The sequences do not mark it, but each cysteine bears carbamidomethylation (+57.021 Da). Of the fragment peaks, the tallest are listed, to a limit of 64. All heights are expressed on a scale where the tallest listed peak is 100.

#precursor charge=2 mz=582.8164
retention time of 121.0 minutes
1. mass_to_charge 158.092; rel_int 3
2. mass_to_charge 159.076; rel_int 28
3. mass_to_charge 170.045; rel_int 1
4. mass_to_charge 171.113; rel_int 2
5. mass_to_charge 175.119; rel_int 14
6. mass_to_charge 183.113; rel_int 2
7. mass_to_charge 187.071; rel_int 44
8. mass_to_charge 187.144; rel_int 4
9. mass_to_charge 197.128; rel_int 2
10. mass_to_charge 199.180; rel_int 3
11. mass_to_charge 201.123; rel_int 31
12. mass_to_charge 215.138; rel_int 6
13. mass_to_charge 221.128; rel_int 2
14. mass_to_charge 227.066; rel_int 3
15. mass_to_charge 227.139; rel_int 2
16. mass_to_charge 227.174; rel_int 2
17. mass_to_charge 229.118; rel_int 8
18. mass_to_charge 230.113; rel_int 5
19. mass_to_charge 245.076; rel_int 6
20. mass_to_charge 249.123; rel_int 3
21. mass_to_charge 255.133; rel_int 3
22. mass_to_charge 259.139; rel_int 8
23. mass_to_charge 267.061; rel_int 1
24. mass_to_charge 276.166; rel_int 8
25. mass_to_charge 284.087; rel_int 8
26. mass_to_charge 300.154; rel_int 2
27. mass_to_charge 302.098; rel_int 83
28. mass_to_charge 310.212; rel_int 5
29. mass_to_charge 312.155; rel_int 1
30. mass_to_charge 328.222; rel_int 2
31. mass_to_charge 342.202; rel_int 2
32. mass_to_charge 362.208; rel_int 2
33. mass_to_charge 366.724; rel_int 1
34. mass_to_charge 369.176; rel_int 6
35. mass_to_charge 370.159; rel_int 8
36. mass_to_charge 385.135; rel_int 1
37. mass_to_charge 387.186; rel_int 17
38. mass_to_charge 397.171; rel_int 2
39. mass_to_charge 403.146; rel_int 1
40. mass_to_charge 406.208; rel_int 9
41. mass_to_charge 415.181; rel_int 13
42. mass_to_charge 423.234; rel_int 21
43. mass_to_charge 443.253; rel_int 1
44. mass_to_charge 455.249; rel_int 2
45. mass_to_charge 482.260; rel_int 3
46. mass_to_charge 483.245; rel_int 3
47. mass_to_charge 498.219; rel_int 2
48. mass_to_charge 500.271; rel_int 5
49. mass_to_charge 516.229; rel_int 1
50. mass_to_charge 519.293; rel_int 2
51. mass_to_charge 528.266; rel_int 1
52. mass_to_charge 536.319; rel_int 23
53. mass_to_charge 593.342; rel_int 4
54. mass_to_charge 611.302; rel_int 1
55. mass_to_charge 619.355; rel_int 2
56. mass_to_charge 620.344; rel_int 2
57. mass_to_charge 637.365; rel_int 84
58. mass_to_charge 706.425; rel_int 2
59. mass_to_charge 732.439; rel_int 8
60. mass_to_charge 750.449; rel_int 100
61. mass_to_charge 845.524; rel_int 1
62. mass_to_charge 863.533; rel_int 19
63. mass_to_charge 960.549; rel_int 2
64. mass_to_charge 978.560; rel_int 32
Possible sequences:
- GEDILTLFTR (confidence 99%)
Precursor mass error: -0.3 ppm
Intensity explained: 92%
Protein match: C4-dicarboxylate transport transcriptional regulatory protein DctD (dctD-1, Q5LS76)
Observed mass: 1163.618 Da
Residues whose order the peaks leave open: G1-E2
Labelled peaks: 158.092: y(1)-NH3; 159.076: a(2); 175.119: y(1); 187.071: b(2); 187.144: internal LT-CO; 197.128: internal LT-H2O; 199.180: internal IL-CO; 201.123: internal DI-CO; 215.138: internal LT; 221.128: internal FT-CO; 227.066: internal ED-H2O; 227.174: internal IL; 229.118: internal DI; 245.076: internal ED; 249.123: internal FT; 259.139: y(2)-NH3; 276.166: y(2); 284.087: b(3)-H2O; 302.098: b(3); 310.212: internal ILT-H2O; 328.222: internal ILT; 342.202: internal DIL; 362.208: internal TLF; 366.724: y(6)-H2O²⁺; 387.186: a(4); 397.171: b(4)-H2O; 406.208: y(3)-NH3; 415.181: b(4); 423.234: y(3); 443.253: internal DILT; 500.271: a(5); 519.293: y(4)-NH3; 528.266: b(5); 536.319: y(4); 611.302: b(6)-H2O; 619.355: y(5)-H2O; 620.344: y(5)-NH3; 637.365: y(5); 732.439: y(6)-H2O; 750.449: y(6); 845.524: y(7)-H2O; 863.533: y(7); 960.549: y(8)-H2O; 978.560: y(8)

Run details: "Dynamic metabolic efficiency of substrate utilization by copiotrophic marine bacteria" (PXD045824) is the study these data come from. Organisms in this study: Alteromonas macleodii and Ruegeria pomeroyi DSS-3. Conditions of this sample: strain: DSS-3; material: cells; medium: glucose + acetate. The protein sample was treated with trypsin for digestion. Spectra were acquired on Orbitrap Fusion.